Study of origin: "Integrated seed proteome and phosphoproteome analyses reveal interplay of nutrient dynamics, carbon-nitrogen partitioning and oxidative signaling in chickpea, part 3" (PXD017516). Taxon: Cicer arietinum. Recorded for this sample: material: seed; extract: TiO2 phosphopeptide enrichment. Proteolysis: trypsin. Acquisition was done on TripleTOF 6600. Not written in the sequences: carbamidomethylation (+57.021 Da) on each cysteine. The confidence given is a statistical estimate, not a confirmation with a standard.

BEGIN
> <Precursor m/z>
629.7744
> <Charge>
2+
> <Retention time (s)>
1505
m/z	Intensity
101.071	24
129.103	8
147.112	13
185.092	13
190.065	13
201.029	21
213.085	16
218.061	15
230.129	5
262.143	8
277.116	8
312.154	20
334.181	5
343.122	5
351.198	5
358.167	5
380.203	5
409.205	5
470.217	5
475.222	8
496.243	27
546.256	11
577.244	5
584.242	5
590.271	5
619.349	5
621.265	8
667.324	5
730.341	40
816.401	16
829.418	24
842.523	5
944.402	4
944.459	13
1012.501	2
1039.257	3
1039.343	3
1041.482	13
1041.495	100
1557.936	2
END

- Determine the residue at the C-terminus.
  The residue is lysine (K).

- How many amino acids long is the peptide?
  Residues: 11.

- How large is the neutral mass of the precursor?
  1257.534 Da, where the mass equals 2 times (m/z − 1.00728).

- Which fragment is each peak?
  147.112,y1
262.143,y2
409.205,y3
496.243,y4
730.341,y6
829.418,y7
944.459,y8
1041.495,y9
218.061,b2
129.103,y1-H2O
190.065,a2
621.265,prec-NH3(2+)
475.222,int PDVY
546.256,int PDVYA

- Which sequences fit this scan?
  GCPDVYASFDK
Certainty: near certain